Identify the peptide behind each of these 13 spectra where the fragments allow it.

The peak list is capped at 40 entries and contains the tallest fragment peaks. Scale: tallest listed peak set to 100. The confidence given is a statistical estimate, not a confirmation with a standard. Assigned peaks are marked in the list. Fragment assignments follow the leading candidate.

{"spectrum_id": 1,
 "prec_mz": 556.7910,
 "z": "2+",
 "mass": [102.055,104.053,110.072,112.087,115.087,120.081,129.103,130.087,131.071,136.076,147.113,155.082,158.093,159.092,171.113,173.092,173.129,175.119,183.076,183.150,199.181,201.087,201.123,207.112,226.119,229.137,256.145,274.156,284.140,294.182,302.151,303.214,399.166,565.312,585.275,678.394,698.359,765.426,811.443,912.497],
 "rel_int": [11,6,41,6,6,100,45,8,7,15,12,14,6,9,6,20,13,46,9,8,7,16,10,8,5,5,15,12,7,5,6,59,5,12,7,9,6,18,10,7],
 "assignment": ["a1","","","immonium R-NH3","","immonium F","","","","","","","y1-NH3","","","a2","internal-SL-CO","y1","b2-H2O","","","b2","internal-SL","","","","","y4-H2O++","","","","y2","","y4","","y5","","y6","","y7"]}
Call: EAFSLFDKR
Reliability: confident, 99%
Theoretical neutral mass: 1111.5662 Da
Protein's organism: Neurospora crassa
Measured neutral mass: 1111.567 Da

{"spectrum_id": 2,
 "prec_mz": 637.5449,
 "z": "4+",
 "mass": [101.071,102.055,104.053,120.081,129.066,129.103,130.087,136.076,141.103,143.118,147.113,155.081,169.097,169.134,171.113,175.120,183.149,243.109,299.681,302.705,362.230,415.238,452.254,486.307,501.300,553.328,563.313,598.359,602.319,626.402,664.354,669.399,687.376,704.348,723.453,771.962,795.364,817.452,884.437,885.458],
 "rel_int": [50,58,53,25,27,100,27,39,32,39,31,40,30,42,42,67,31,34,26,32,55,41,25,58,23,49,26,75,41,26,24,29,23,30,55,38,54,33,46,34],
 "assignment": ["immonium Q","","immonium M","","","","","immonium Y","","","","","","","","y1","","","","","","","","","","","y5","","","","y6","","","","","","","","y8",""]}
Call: SRT[Phospho]PM[Oxidation]TGQGAPAGGQGIGYTGPPHR
Reliability: unlikely, 35%
Other possibilities: S[Phospho]RTPM[Oxidation]TGQGAPAGGQGIGYTGPPHR, unlikely, 15%; SRTPM[Oxidation]T[Phospho]GQGAPAGGQGIGYTGPPHR, unlikely, 5%
Measured neutral mass: 2546.150 Da

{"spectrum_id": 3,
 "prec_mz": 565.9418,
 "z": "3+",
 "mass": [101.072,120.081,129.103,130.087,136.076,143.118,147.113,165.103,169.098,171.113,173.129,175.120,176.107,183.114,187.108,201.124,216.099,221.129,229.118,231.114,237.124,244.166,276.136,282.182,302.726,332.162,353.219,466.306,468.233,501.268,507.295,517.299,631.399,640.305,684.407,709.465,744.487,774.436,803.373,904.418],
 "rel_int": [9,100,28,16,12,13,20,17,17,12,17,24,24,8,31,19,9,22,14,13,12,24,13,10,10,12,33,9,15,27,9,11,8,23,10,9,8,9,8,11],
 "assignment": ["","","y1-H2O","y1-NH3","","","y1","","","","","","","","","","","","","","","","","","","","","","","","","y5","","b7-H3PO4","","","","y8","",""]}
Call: SSTPT[Phospho]PSIAGSLADALK
Reliability: possible, 40%
Other possibilities: SST[Phospho]PTPSIAGSLADALK, unlikely, 20%; SSTPTPS[Phospho]IAGSLADALK, unlikely, 15%; S[Phospho]STPTPSIAGSLADALK, unlikely, 10%
Measured neutral mass: 1694.804 Da

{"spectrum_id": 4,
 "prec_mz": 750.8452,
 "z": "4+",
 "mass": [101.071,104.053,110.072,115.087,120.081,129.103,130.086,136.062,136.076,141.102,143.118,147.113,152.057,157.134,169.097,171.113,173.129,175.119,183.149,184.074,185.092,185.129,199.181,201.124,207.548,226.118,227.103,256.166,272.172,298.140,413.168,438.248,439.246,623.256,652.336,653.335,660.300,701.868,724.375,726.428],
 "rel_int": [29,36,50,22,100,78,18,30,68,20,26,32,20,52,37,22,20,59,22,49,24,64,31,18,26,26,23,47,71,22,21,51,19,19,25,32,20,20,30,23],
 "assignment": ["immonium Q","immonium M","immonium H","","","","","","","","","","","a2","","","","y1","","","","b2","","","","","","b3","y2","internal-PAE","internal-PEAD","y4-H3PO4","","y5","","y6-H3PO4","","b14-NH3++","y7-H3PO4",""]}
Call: LAALATADHQMKPAEPEADM[Oxidation]AAQSPS[Phospho]PR
Reliability: likely, 80%
Other possibilities: LAALATADHQM[Oxidation]KPAEPEADMAAQSPS[Phospho]PR, unlikely, 10%
Protein's organism: Neurospora crassa
Measured neutral mass: 2999.352 Da

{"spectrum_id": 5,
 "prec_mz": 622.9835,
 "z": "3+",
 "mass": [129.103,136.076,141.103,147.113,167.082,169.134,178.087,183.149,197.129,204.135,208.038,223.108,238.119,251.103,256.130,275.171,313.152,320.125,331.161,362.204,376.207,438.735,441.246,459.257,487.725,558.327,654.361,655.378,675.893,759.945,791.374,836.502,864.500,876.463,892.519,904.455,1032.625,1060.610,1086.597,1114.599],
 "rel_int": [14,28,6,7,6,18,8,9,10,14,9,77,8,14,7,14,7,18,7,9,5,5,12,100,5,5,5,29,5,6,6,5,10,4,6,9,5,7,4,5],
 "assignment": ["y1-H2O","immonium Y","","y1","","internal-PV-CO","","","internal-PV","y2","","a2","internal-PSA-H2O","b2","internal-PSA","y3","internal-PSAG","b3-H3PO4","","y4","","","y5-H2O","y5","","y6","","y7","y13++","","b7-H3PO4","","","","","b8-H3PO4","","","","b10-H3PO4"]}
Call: SYS[Phospho]VTDRLPLPVPSAGK
Reliability: confident, 98%
Theoretical neutral mass: 1865.9288 Da
Protein's organism: Neurospora crassa
Measured neutral mass: 1865.929 Da

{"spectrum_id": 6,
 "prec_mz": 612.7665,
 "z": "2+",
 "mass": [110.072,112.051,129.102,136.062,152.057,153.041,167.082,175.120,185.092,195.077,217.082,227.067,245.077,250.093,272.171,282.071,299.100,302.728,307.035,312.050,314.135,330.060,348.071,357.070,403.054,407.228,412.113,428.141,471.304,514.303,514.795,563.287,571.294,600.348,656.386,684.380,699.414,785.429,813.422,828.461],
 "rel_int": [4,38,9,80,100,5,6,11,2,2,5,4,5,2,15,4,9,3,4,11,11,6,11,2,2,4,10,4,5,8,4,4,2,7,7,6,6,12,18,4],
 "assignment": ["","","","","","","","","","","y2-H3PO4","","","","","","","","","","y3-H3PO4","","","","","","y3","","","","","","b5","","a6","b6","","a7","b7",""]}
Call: RSQQALEPS[Phospho]E
Reliability: probable, 90%
Theoretical neutral mass: 1223.5183 Da
Protein's organism: Neurospora crassa
Measured neutral mass: 1223.518 Da

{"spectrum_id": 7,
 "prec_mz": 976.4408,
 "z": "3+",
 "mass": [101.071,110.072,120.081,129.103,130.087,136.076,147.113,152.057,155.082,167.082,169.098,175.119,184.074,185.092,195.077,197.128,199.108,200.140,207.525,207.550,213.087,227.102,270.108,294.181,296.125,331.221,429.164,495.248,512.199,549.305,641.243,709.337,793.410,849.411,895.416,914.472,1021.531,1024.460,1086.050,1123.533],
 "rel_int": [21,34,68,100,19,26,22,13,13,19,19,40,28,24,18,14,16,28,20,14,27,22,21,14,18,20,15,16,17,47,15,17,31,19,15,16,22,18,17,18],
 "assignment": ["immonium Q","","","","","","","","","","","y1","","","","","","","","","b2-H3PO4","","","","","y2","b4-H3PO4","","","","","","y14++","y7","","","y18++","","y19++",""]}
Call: [Acetyl]-S[Phospho]TTDTEESQLQPAQLLVDAMSNDRR
Reliability: possible, 45%
Other possibilities: [Acetyl]-ST[Phospho]TDTEESQLQPAQLLVDAMSNDRR, unlikely, 20%; [Acetyl]-STT[Phospho]DTEESQLQPAQLLVDAMSNDRR, unlikely, 15%; [Acetyl]-STTDT[Phospho]EESQLQPAQLLVDAMSNDRR, unlikely, 10%
Protein's organism: Neurospora crassa
Measured neutral mass: 2926.301 Da

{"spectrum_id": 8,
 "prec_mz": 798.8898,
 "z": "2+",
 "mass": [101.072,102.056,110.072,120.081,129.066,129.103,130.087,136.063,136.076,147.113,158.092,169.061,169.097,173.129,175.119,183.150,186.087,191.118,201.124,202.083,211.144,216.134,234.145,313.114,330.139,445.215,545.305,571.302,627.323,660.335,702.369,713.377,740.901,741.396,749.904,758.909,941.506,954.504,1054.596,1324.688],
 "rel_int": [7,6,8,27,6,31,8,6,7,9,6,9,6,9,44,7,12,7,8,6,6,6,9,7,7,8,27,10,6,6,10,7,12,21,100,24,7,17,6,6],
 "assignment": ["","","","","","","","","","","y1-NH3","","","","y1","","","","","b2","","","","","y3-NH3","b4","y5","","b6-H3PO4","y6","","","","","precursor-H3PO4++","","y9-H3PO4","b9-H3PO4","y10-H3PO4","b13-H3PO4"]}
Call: NSSRLS[Phospho]VIDVVGDR
Reliability: confident, 98%
Theoretical neutral mass: 1595.7668 Da
Protein's organism: Neurospora crassa
Measured neutral mass: 1595.765 Da

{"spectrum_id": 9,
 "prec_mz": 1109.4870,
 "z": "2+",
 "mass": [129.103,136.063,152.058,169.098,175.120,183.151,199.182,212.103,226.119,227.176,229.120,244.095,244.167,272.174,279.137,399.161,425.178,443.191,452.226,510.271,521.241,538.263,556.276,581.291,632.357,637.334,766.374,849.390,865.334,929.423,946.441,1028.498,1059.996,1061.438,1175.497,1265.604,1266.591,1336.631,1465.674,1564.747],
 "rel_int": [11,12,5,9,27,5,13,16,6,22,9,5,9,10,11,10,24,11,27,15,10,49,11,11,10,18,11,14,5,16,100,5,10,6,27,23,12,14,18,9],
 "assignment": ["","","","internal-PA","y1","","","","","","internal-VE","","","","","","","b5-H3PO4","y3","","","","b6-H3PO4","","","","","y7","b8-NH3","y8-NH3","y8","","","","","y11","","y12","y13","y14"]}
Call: T[Phospho]SSANIVEAGVYPPANDNYR
Reliability: possible, 40%
Other possibilities: TSS[Phospho]ANIVEAGVYPPANDNYR, unlikely, 30%; TS[Phospho]SANIVEAGVYPPANDNYR, unlikely, 25%
Protein's organism: Neurospora crassa
Measured neutral mass: 2216.959 Da

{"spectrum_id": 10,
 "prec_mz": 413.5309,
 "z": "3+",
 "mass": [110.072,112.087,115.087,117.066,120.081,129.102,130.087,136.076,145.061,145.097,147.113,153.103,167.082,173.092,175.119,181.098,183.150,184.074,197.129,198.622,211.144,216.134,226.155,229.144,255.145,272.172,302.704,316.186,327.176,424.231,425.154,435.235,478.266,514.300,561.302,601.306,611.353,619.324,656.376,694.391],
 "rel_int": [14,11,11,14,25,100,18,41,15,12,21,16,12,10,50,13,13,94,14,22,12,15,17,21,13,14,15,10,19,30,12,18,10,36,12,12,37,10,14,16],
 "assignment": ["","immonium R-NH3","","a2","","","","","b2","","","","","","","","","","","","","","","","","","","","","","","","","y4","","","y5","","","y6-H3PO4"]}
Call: SGSSKT[Phospho]PPRIE
Reliability: likely, 65%
Other possibilities: SRT[Phospho]PPPSPYR isolated at M+1, unlikely, 10%; SGS[Phospho]SKTPPRIE, unlikely, 5%; SGSS[Phospho]KTPPRIE, unlikely, 5%
Measured neutral mass: 1237.571 Da

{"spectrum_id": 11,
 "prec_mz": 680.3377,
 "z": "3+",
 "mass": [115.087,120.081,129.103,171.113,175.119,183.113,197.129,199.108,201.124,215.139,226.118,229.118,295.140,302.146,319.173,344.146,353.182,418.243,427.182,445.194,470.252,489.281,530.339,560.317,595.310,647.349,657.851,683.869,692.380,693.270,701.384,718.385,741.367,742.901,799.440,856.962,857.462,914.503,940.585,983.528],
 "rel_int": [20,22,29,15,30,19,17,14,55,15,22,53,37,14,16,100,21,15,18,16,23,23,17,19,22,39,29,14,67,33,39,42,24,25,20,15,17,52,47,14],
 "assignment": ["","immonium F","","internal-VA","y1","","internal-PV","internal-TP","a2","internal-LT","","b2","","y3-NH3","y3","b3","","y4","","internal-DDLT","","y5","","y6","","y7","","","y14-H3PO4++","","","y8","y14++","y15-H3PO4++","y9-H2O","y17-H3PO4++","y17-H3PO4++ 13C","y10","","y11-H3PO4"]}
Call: LDDLTPFRS[Phospho]PVASAAVSGR
Reliability: probable, 90%
Other possibilities: LDDLT[Phospho]PFRSPVASAAVSGR, unlikely, 5%
Theoretical neutral mass: 2037.9885 Da
Protein's organism: Neurospora crassa
Measured neutral mass: 2037.991 Da

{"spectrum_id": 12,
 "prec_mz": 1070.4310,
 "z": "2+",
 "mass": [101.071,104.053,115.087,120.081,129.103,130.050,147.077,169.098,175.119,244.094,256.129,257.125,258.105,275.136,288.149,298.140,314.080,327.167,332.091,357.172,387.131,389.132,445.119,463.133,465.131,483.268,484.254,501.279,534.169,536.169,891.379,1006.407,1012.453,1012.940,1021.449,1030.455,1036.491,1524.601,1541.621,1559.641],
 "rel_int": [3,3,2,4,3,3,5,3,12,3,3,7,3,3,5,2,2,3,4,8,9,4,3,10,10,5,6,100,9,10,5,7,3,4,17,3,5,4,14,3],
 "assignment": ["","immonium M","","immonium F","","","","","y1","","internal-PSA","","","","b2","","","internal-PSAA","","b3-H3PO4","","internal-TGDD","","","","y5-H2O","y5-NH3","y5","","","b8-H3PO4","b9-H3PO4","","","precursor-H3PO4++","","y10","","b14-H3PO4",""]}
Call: RMS[Phospho]FNTGDDAAMFDPSAAR
Reliability: likely, 75%
Other possibilities: RMSFNT[Phospho]GDDAAMFDPSAAR, unlikely, 15%
Protein's organism: Neurospora crassa
Measured neutral mass: 2138.847 Da

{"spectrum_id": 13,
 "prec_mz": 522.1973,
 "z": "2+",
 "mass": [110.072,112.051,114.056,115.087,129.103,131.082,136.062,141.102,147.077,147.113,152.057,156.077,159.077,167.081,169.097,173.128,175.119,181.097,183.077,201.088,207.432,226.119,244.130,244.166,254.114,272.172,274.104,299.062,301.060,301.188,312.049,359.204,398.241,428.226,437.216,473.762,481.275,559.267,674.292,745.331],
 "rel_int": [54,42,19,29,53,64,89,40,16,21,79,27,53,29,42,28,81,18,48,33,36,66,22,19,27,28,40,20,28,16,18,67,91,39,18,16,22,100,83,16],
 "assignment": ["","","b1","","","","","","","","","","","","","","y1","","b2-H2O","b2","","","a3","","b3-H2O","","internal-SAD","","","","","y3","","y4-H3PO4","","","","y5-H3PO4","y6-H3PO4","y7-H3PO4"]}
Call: [Acetyl]-ASADMS[Phospho]PSR
Reliability: confident, 99%
Theoretical neutral mass: 1042.3791 Da
Protein's organism: Neurospora crassa
Measured neutral mass: 1042.380 Da

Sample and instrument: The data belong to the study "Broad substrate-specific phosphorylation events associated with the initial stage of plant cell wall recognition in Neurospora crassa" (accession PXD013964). Origin (species): Neurospora crassa. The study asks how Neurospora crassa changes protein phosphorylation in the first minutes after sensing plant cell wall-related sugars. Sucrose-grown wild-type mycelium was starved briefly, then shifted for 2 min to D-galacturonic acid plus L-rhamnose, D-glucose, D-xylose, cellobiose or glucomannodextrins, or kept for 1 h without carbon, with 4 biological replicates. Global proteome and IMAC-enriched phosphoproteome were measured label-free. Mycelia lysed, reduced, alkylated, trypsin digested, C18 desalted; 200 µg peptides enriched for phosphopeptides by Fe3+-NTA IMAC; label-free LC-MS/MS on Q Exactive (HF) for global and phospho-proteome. The enzyme used for digestion was trypsin.